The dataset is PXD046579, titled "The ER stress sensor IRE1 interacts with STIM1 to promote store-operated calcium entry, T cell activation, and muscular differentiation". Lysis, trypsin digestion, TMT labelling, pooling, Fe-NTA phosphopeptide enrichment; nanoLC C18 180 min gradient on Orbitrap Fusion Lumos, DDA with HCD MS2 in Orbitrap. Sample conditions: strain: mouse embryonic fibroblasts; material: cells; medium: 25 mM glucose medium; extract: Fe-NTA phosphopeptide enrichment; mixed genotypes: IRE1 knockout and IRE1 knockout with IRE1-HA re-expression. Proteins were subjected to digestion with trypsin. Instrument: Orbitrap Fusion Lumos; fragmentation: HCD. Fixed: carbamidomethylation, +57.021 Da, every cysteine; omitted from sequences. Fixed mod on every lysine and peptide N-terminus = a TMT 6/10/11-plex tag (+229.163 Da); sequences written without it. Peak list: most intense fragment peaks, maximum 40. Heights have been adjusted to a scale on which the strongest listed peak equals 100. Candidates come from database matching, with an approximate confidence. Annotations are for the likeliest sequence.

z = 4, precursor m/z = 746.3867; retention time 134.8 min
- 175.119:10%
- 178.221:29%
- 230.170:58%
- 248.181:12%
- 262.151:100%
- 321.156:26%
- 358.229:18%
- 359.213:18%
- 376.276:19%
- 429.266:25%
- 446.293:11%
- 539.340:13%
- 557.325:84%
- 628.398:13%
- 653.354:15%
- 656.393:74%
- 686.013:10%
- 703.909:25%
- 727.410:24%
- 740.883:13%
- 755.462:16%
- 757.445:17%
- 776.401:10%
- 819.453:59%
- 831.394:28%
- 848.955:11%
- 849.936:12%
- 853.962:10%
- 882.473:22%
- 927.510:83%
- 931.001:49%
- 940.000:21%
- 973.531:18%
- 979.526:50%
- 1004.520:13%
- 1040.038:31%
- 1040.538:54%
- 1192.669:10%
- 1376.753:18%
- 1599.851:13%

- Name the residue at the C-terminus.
  Arginine (R)

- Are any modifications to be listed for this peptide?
  Yes: phosphorylation on S11.

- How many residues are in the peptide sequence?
  Residues: 26.

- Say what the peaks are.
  {"y2": 262.15, "b3": 557.33, "b7": 927.51, "b4": 656.39, "y15^2+": 819.45, "whole tag": 230.17, "y19-H3PO4^2+": 979.53, "y18-H3PO4^2+": 931.00, "b2": 429.27, "y13^2+": 727.41, "y17-H3PO4^2+": 882.47, "b1": 358.23, "y9": 973.53, "b5": 755.46, "a4": 628.40, "y1": 175.12, "y19^3+": 686.01, "y16-H3PO4^2+": 853.96}

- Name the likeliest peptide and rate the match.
  QAQVVGDPPGS[+79.9663]PSPVQRPTTLALDSR, probability 95%

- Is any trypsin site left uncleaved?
  No site was missed.

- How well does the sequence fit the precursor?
  m/z calculated: 746.3866. Resulting error: +0.1 ppm.

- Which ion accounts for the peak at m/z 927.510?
  The ion b7 gives the peak at m/z 927.510; it corresponds to the first 7 residues (QAQVVGD), charge 1+.